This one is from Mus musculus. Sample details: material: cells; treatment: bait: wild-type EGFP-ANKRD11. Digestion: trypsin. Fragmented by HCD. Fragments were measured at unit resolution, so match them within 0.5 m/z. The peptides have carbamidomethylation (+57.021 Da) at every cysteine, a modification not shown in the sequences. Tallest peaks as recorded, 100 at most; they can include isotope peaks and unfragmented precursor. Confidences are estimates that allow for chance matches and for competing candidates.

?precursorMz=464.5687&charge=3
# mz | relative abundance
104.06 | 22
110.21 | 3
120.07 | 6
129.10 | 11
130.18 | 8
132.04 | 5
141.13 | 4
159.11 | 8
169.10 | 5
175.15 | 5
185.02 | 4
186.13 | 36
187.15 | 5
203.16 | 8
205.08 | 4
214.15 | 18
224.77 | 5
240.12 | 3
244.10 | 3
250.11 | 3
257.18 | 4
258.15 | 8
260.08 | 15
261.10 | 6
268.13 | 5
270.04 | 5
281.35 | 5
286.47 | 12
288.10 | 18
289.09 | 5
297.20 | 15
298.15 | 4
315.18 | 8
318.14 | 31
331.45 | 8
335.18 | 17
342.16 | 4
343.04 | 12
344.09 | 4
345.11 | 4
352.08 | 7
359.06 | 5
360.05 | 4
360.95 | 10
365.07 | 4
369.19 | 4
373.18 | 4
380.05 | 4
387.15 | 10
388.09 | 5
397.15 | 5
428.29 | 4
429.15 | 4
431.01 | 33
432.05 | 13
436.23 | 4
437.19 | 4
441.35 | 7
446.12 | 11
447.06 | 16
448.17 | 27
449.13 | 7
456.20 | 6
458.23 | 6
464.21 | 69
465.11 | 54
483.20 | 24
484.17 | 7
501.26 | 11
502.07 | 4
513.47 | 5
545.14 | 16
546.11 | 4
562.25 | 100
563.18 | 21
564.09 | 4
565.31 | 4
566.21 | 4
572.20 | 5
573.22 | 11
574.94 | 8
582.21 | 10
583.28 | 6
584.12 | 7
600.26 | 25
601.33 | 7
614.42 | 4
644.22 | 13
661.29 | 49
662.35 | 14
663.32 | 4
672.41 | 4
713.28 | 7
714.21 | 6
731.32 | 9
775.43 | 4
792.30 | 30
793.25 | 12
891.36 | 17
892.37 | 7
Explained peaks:
104.06	immonium M
159.11	immonium W
175.15	y_1
186.13	a_2
214.15	b_2
297.20	b_3-18
315.18	b_3
331.45	y_5^2
335.18	y_2
446.12	y_7^2
448.17	y_3
449.13	y_3 isotope
483.20	b_4-18
501.26	b_4
502.07	b_4 isotope
562.25	y_4
563.18	y_4 isotope
582.21	b_5-18
600.26	b_5
601.33	b_5 isotope
661.29	y_5
662.35	y_5 isotope
731.32	b_6
792.30	y_6
793.25	y_6 isotope
891.36	y_7
892.37	y_7 isotope
Call: NVTWVMVNLCR
ID confidence: 99%
Mods: only the fixed ones; Chemical formula: C60H98N18O16S2; Calculated mass: 1390.6850 Da; Bonds covered: 9 of 10; From protein: Importin subunit alpha-3 (Kpna4, O35343); Order taken from the database: N1-V2